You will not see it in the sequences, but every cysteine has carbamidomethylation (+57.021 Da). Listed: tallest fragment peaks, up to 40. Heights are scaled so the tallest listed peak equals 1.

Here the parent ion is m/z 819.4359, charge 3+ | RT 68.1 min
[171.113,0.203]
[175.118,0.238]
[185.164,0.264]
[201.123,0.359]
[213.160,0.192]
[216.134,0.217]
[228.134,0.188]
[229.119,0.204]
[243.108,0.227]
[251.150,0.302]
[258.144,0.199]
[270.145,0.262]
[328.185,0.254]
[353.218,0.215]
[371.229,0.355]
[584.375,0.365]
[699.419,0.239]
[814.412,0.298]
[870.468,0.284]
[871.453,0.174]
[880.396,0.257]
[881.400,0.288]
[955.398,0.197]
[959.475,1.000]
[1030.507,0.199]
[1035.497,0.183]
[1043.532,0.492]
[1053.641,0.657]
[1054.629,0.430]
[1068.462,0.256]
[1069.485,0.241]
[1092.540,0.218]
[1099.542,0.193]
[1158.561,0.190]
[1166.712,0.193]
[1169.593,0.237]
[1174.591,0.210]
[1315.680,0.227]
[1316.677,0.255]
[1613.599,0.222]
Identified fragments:
mz,ion
258.14,y2-NH3
353.22,b3-H2O
371.23,b3
870.47,b8
959.48,y8
1043.53,y19^2
1099.54,y20-NH3^2
1169.59,b11
1174.59,y10
Best match: KLEPTSVDAIDLSKPMQWAAQK
Confidence: 60%
Alternatives: other, probability 40%
Measured neutral mass: 2455.286 Da

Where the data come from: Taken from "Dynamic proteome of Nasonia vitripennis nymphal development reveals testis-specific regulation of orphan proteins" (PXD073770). The material is from Nasonia vitripennis. The protease here was trypsin. For these measurements the instrument was Q Exactive HF.